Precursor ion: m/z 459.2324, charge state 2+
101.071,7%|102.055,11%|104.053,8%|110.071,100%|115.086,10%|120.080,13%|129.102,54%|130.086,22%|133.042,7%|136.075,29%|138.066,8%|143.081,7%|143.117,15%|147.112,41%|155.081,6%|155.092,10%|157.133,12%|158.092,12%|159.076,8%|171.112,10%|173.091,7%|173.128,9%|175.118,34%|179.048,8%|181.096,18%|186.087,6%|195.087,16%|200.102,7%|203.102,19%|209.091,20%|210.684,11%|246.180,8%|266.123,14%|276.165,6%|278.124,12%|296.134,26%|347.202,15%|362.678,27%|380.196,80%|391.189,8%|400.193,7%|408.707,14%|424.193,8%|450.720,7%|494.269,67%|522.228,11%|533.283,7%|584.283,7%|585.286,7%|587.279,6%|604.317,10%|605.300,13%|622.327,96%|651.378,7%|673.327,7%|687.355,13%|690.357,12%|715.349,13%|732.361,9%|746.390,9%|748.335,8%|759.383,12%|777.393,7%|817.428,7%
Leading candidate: TGHQFATR (confident)
Mods: none; Chemical formula: C39H60N14O12; Mass error: -1.4 ppm; Cleavages seen: 7 of 7; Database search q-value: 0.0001; Source protein: 40S ribosomal protein S4 (LOC116290685, A0A6P8HDA6); Location: 242-249; Measured neutral mass: 916.450 Da; Termini: one end was not made by the enzyme; Order not fixed by the main ion series: none
Fragment matches: [(101.071, "immonium Q"), (110.071, "immonium H"), (120.080, "immonium F"), (155.081, "int. AT-H2O"), (158.092, "y1-NH3"), (159.076, "b2"), (173.091, "int. AT"), (175.118, "y1"), (195.087, "int. GH"), (266.123, "int. HQ"), (276.165, "y2"), (278.124, "b3-H2O"), (296.134, "b3"), (347.202, "y3"), (380.196, "y6²⁺"), (400.193, "y7-NH3²⁺"), (408.707, "y7²⁺"), (424.193, "b4"), (450.720, "precursor-NH3²⁺"), (494.269, "y4"), (604.317, "y5-H2O"), (605.300, "y5-NH3"), (622.327, "y5"), (759.383, "y6")]

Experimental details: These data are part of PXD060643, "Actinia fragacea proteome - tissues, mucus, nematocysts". The sample originates from Actinia fragacea. Conditions of this sample: extract: SDT buffer protein extract, trypsin digest. Digestion: trypsin. Which instrument and fragmentation? Q Exactive HF and HCD.